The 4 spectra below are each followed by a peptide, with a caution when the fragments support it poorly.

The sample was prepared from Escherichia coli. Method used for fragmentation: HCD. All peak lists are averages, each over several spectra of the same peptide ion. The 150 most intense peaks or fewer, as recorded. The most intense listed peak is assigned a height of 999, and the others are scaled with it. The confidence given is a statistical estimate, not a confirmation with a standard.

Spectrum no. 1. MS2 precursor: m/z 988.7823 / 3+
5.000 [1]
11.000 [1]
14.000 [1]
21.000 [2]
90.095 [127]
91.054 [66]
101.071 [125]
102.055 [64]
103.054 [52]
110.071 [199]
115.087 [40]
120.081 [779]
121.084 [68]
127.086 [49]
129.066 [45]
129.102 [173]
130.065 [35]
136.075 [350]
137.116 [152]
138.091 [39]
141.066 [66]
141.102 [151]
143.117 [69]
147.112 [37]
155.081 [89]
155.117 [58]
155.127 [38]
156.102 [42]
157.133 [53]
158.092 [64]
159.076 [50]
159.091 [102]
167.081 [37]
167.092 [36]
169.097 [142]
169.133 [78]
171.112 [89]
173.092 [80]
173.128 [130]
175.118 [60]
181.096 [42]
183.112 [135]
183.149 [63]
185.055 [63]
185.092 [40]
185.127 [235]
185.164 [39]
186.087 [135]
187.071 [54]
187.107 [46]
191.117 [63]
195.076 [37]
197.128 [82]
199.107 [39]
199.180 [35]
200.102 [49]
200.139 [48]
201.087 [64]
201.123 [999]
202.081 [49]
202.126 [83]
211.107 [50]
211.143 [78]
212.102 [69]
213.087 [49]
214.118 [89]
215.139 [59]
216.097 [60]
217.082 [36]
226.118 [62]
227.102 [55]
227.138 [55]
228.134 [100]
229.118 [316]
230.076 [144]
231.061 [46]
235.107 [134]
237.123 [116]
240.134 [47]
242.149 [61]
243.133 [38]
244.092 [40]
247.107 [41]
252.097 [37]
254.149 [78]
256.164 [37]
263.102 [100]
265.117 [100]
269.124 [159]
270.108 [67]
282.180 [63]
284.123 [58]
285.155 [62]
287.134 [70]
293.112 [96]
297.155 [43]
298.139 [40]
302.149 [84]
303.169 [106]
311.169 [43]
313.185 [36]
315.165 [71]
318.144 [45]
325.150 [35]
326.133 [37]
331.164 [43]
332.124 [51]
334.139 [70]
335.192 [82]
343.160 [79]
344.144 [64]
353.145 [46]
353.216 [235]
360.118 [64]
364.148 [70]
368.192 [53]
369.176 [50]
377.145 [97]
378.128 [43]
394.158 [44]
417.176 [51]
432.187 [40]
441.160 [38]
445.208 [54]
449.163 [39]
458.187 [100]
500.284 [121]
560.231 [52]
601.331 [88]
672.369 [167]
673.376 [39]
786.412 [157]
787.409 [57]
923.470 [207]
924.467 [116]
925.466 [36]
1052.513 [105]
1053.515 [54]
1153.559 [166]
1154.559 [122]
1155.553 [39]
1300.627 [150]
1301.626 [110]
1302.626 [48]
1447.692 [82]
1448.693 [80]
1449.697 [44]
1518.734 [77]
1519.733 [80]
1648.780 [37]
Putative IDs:
1. DLNDFATVNATYEAFF[Deamidated]TEHNATFPAR[Deamidated] 20%
2. DLNDFATVN[Deamidated]ATYEAFF[Deamidated]TEHNATFPAR 20%
3. DLNDFATVNATYEAFF[Deamidated]TEHN[Deamidated]ATFPAR 15%
These differ only in where the modification sits.
Assigned peaks for the leading candidate: imm. E (102.055) | imm. H (110.071) | imm. F (120.081) | imm. F 13C (121.084) | imm. Y (136.075) | y1-H2O (158.092) | y1-NH3 (159.076) | a2 (201.123) | a2 13C (202.126) | b2-H2O (211.107) | b2 (229.118) | internal NAT-H2O (269.124) | internal VNA (285.155) | internal NAT (287.134) | a3 (315.165) | b3-H2O (325.150) | b3-NH3 (326.133) | internal DFA (334.139) | b3 (343.160) | internal YEA (364.148) | internal NDF (377.145) | internal TYE (394.158) | b4-NH3 (441.160) | b4 (458.187)

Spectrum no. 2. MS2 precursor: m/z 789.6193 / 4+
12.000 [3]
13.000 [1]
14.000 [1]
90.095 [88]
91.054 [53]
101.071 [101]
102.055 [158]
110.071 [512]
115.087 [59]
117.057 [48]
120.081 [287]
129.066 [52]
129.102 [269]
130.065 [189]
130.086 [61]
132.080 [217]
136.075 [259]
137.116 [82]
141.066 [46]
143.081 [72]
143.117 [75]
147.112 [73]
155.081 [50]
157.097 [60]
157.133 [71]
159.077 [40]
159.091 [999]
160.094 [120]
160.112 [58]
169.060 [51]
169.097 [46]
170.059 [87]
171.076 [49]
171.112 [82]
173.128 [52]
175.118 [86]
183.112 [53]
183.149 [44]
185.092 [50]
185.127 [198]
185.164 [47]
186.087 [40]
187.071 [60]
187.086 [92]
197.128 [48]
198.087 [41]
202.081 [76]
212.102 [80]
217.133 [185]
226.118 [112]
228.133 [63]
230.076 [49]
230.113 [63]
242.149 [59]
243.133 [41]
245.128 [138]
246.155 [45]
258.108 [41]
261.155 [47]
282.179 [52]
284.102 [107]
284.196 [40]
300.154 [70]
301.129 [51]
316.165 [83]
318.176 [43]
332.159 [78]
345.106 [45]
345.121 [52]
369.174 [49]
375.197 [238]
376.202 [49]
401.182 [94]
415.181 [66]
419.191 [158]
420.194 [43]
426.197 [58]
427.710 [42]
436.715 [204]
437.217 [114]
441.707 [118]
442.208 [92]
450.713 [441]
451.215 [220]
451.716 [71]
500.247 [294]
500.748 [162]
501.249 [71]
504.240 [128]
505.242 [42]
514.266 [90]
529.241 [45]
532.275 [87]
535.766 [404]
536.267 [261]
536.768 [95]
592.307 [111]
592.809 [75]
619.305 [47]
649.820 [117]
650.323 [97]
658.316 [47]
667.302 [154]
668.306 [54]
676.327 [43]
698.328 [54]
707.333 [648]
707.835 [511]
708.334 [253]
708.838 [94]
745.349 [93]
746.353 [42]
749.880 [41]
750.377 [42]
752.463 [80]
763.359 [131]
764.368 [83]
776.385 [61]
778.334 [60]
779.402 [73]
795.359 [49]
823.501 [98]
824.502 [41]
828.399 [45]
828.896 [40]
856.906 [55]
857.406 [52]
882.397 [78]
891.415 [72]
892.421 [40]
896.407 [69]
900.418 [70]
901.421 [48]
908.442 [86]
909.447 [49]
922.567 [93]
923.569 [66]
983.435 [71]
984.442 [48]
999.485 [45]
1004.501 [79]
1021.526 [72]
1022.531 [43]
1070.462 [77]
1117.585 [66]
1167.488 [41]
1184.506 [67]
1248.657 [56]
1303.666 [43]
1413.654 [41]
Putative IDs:
1. FGSSISGSHVA[Trimethyl]IDDIEGAWNSSTQYEGGNK 90%
Assigned peaks: imm. Q (101.071) | imm. E (102.055) | imm. H (110.071) | imm. F (120.081) | y1-H2O (129.102) | y1-NH3 (130.086) | imm. Y (136.075) | y1 (147.112) | imm. W (159.091) | imm. W 13C (160.094) | b2-H2O (187.086) | internal EGA (258.108) | y2 (261.155) | internal IEG (300.154) | y3 (318.176) | y4 (375.197) | y4 13C (376.202) | internal DIEG (415.181) | y5 (504.240) | y5 13C (505.242) | y6 (667.302) | y6 13C (668.306) | y7-NH3 (778.334) | y7 (795.359) | y8 (896.407) | y9 (983.435) | y9 13C (984.442) | y10 (1070.462) | y11-NH3 (1167.488) | y11 (1184.506)

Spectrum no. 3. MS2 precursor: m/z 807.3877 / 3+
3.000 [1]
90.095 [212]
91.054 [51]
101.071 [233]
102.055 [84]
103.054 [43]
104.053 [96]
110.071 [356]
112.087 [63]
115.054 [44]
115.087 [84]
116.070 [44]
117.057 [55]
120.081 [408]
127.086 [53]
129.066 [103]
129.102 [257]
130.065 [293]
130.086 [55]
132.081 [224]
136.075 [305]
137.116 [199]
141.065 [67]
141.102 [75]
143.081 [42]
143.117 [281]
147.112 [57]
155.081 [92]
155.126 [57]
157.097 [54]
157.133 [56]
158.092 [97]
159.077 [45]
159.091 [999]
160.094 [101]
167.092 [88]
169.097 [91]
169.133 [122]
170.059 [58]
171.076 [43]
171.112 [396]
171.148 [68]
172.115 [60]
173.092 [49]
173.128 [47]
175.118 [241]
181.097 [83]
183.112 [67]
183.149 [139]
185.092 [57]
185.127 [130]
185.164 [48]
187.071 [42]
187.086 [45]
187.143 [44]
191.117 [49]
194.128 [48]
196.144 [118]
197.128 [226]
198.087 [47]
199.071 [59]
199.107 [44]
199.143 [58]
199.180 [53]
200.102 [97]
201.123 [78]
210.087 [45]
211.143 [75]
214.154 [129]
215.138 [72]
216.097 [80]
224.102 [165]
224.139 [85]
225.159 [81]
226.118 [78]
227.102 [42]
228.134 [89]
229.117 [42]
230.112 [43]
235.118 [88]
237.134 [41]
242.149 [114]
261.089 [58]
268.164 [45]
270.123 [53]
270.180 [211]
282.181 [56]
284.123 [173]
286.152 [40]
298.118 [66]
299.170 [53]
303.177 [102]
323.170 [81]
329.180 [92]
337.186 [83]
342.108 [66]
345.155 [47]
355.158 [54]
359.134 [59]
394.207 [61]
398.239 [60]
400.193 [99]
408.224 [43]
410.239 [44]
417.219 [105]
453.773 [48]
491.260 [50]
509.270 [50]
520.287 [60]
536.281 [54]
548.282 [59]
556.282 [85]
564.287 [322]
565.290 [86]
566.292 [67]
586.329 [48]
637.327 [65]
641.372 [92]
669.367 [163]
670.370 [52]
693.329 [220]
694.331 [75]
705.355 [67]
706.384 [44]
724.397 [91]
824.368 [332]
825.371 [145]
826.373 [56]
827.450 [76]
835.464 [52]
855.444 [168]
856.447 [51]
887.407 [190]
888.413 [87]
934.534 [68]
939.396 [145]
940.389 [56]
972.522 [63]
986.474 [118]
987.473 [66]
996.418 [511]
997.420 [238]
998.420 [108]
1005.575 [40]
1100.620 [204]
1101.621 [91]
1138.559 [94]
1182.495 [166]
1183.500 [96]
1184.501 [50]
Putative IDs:
1. VAVVGAMS[Carbamidomethyl]GPIAQWGDMEFNGAR 99%
Assigned peaks: imm. Q (101.071) | imm. E (102.055) | imm. M (104.053) | imm. R-NH3 (112.087) | imm. F (120.081) | a2 (143.117) | y1-NH3 (158.092) | imm. W (159.091) | imm. W 13C (160.094) | b2 (171.112) | b2 13C (172.115) | y1 (175.118) | internal VGA (228.134) | internal GPI (268.164) | b3 (270.180) | internal PIA (282.181) | y3-NH3 (286.152) | y3 (303.177) | internal WGD (359.134) | y4-NH3 (400.193) | internal PIAQ (410.239) | y4 (417.219) | y5 (564.287) | y5 13C (565.290) | y6 (693.329) | y6 13C (694.331) | y7 (824.368) | y7 13C (825.371) | y7 13C2 (826.373) | y8 (939.396) | y8 13C (940.389) | y9 (996.418) | y9 13C (997.420) | y9 13C2 (998.420) | y10 (1182.495) | y10 13C (1183.500) | y10 13C2 (1184.501)

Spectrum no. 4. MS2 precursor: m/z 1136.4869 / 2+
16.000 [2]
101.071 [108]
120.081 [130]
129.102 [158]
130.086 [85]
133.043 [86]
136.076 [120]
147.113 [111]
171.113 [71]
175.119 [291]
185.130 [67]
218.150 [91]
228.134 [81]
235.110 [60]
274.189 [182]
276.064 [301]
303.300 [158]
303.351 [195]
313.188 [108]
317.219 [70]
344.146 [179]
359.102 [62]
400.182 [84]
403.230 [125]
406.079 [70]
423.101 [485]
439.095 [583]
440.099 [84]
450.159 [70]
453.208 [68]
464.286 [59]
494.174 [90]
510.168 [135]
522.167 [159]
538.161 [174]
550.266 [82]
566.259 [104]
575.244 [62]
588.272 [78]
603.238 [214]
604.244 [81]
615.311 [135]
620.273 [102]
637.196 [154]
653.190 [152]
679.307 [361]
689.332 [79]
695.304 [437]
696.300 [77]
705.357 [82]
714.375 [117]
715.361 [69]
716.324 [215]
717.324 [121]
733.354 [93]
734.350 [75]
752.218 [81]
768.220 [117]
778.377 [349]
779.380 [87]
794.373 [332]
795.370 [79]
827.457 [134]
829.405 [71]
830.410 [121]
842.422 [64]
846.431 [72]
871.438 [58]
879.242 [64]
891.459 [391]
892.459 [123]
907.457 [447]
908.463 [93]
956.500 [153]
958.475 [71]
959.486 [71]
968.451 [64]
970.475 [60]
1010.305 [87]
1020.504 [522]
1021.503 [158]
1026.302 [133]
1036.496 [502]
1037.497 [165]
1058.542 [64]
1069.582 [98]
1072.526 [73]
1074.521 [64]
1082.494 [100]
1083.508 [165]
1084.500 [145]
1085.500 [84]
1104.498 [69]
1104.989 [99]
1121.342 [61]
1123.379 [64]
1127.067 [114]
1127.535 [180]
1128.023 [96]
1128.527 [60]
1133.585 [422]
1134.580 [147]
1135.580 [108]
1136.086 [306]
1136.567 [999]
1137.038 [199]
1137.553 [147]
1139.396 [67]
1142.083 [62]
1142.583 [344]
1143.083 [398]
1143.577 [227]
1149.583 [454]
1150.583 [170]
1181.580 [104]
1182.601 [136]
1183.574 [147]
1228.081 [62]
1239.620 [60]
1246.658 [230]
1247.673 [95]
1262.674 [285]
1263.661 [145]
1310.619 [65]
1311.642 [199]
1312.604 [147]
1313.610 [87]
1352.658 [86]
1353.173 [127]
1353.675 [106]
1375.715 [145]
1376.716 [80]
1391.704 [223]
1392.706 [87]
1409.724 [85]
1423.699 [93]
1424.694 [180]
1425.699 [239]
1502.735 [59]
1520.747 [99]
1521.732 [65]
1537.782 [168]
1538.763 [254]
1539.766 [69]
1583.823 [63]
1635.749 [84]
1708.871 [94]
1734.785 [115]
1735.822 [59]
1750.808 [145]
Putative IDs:
1. C[Carbamidomethyl]DM[Oxidation]VDDEELLELVEM[Dioxidation]EVR 99%
Assigned peaks: a1 (133.043) | y1 (175.119) | y2 (274.189) | b2 (276.064) | b3-CH4SO (359.102) | y3 (403.230) | b3 (423.101) | a4 (494.174) | b4 (522.167) | y4 (566.259) | b5 (637.196) | y5 (695.304) | y5 13C (696.300) | b6 (752.218) | y6 (794.373) | y6 13C (795.370) | y7 (907.457) | y7 13C (908.463) | b8 (1010.305) | y8 (1036.496) | y8 13C (1037.497) | parent-CH4SO(2+) (1104.498) | parent-CH4SO(2+) 13C (1104.989) | b9 (1123.379) | y9 (1149.583) | y9 13C (1150.583) | y10 (1262.674) | y10 13C (1263.661) | y11 (1391.704) | y11 13C (1392.706) | y12-H2O (1502.735) | y12 (1520.747) | y12 13C (1521.732) | y14 (1750.808)